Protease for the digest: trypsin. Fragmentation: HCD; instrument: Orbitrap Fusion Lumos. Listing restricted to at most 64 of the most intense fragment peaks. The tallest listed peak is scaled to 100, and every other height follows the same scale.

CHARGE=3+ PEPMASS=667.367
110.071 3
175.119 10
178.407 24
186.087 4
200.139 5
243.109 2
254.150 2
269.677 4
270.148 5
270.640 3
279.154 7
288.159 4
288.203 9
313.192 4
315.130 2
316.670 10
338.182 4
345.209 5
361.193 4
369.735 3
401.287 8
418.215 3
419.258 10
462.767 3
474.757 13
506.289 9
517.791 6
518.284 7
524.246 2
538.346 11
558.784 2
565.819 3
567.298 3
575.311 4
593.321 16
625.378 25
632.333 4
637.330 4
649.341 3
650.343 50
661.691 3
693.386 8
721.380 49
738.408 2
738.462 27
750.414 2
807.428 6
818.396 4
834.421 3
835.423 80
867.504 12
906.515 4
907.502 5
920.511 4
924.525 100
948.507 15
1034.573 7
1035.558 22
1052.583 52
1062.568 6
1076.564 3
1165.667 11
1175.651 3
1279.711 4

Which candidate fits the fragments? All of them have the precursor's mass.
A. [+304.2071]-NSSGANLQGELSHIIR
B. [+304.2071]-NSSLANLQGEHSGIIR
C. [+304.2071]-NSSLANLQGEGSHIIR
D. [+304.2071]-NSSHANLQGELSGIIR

(A)

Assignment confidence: 99%
Peak annotations: 110.071 [H immonium] | 175.119 [y1] | 186.087 [int AN] | 243.109 [int GAN] | 269.677 [y4²⁺] | 288.203 [y2] | 313.192 [y5²⁺] | 315.130 [int QGE] | 338.182 [int LSH] | 369.735 [y6²⁺] | 401.287 [y3] | 419.258 [b1] | 462.767 [y8²⁺] | 506.289 [b2] | 517.791 [y9-H2O²⁺] | 518.284 [y9-NH3²⁺] | 538.346 [y4] | 575.311 [b3-H2O] | 593.321 [b3] | 625.378 [y5] | 632.333 [b4-H2O] | 650.343 [b4] | 661.691 [precursor-NH3³⁺] | 693.386 [a5] | 721.380 [b5] | 738.462 [y6] | 807.428 [a6] | 818.396 [b6-NH3] | 835.423 [b6] | 867.504 [y7] | 906.515 [y8-H2O] | 907.502 [y8-NH3] | 920.511 [a7] | 924.525 [y8] | 948.507 [b7] | 1034.573 [y9-H2O] | 1035.558 [y9-NH3] | 1052.583 [y9] | 1076.564 [b8] | 1165.667 [y10] | 1279.711 [y11]